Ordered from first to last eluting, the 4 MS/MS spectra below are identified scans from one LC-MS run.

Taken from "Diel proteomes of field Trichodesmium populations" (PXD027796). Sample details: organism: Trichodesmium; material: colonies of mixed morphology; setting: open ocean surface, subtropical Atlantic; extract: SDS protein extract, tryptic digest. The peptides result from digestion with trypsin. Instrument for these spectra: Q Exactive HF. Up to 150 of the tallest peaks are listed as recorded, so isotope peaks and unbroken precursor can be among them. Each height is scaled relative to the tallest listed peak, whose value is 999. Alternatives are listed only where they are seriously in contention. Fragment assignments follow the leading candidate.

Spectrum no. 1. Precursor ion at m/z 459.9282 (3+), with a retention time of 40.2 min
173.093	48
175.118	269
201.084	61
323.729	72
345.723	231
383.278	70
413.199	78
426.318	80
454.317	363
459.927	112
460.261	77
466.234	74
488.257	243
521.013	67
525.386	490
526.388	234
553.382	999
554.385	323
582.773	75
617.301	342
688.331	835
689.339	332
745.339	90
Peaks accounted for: y1+ +R at 175.118, y4+ +NQA at 488.257, y5+ +E at 617.301, y6+ +A at 688.331, y7++ +H at 413.199, b3+ +RLI at 383.278, b4+ +A at 454.317, b5+ +V at 553.382, b6++ +H at 345.723, a4+ at 426.318, a5+ at 525.386, precursor+++ at 459.927, precursor+++ 13C at 460.261, a5+ 13C at 526.388, b5+ 13C at 554.385, y6+ 13C at 689.339
Shortlist:
* RLIAVHAENQAR | very strong
Monoisotopic mass: 1376.7637 Da
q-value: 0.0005

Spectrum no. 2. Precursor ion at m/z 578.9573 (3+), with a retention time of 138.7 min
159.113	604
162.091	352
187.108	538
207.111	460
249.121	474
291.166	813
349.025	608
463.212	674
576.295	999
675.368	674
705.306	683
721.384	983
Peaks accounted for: y3+ +GSK at 291.166, y5+ +GD at 463.212, y6+ +L at 576.295, y7+ +V at 675.368, b6+ at 705.306
Shortlist:
* IPYDTDVQQVLGDGSK | strong
Monoisotopic mass: 1733.8472 Da
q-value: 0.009

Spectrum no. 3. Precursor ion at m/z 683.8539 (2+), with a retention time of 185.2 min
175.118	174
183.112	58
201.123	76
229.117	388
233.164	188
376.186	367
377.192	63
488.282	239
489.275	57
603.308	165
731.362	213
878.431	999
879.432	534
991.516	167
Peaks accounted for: y1+ +R at 175.118, y4+ +ALE at 488.282, y5+ +D at 603.308, y6+ +Q at 731.362, y7+ +F at 878.431, y8+ +I at 991.516, b2+ +LD at 229.117, b3+ +F at 376.186, b4+ +I at 489.275, a2+ at 201.123, b3+ 13C at 377.192, y7+ 13C at 879.432
Shortlist:
* LDFIFQDALER | very strong
Monoisotopic mass: 1365.6929 Da
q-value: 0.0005

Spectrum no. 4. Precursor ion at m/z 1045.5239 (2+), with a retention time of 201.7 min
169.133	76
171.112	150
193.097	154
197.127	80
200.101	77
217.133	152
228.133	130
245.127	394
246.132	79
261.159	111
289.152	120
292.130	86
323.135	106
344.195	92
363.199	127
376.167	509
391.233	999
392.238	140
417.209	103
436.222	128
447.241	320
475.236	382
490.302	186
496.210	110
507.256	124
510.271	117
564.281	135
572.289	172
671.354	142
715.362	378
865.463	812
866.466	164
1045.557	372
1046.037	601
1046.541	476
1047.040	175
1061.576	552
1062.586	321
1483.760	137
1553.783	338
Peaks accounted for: y3+ +PFK at 391.233, y4+ +V at 490.302, y7+ +PFM at 865.463, y9+ +PV at 1061.576, b2+ +GL at 171.112, b3+ +G at 228.133, int(AGY) at 292.130, int(VPF) at 344.195, int(PFM) at 376.167, int(VPFM) at 475.236, int(PVPFM) at 572.289, int(PVPFMV) at 671.354, y3+ 13C at 392.238, y7+ 13C at 866.466, y9+ 13C at 1062.586
Shortlist:
* GLGYFAGYAEPVPFMVPFK | strong
Monoisotopic mass: 2089.0383 Da
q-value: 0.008